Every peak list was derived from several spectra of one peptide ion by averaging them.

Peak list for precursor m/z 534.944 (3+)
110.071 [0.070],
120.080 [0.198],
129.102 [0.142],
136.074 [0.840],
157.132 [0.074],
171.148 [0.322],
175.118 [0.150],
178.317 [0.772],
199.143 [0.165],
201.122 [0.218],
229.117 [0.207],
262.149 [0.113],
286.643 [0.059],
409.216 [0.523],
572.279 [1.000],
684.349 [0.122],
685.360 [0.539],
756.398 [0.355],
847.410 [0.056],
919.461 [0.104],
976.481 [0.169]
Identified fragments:
mz,ion
175.118,y1 +R
262.149,y2 +S
409.216,y3 +F
572.279,y4 +Y
286.643,y4++
685.360,y5 +L
756.398,y6 +A
919.461,y7 +Y
976.481,y8 +G
199.143,b2 +VV
684.349,b7
847.410,b8 +Y
171.148,a2
201.122,internal LD-CO
229.117,internal LD
120.080,imm F
136.074,imm Y
Candidates, best first:
* VVLDAEGYALYFSR (prob. 99%)
Modified residues: none
Theoretical neutral mass: 1601.8090 Da
Intensity explained: 83%
Bond coverage: 9 of 13
Protein's organism: Escherichia coli
Residues whose order the peaks leave open: L3-E6

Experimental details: Organism: Escherichia coli. Method used for fragmentation: HCD.